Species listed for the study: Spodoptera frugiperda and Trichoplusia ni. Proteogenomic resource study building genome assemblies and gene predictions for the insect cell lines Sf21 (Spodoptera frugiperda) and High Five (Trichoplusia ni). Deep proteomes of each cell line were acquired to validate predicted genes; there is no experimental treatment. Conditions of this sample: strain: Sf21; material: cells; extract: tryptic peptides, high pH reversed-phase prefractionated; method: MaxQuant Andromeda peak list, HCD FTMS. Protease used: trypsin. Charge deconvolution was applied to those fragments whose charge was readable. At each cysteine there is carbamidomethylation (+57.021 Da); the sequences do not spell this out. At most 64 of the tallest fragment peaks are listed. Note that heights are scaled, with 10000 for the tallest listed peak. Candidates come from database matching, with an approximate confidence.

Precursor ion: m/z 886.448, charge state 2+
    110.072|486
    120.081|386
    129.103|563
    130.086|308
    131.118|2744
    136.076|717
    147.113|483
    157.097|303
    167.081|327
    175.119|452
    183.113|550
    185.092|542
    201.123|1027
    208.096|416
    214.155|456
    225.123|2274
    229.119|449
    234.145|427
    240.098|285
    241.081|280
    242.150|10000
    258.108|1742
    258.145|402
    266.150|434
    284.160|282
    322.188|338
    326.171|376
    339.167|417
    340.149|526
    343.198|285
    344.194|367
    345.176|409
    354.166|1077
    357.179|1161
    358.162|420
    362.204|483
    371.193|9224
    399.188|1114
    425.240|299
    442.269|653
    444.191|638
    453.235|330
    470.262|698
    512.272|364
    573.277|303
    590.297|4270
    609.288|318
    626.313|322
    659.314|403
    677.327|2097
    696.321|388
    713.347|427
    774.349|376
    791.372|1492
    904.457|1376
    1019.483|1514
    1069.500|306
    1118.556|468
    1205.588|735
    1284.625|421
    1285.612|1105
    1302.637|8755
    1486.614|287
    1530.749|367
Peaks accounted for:
y1 +K: 147.113
y2 +S: 234.145
y3 +Q: 362.204
y5 +PM: 590.297
y6 +S: 677.327
y7 +N: 791.372
y8 +L: 904.457
y9 +D: 1019.483
y10 +V: 1118.556
y11 +S: 1205.588
y12 +P: 1302.637
y14 +EV: 1530.749
b2 +LQ: 242.150
b3 +E: 371.193
b4 +V: 470.262
y1-H2O: 129.103
y1-NH3: 130.086
y3-H2O: 344.194
y3-NH3: 345.176
y6-H2O: 659.314
y7-NH3: 774.349
y12-H2O: 1284.625
y12-NH3: 1285.612
b2-NH3: 225.123
b3-NH3: 354.166
b4-NH3: 453.235
a2: 214.155
a3: 343.198
a4: 442.269
int(PS-CO): 157.097
int(PS-H2O): 167.081
int(PS): 185.092
int(EV-CO): 201.123
int(EV): 229.119
int(QE-H2O): 240.098
int(QE): 258.108
int(VPS-H2O): 266.150
int(VPS): 284.160
int(EVP): 326.171
int(QEV-H2O): 339.167
int(QEV): 357.179
int(PSVD): 399.188
int(SPMQ): 444.191
int(PSVDL): 512.272
int(PSVDLN): 626.313
Possible identities:
1. LQEVPSVDLNSPMQSK [99%]
Mods: none | Formula: C75H126N20O27S | Bond coverage: 13 of 15 | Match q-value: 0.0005 | Neutral mass: 1770.881 Da | Order not fixed by the main ion series: L1-Q2, P12-M13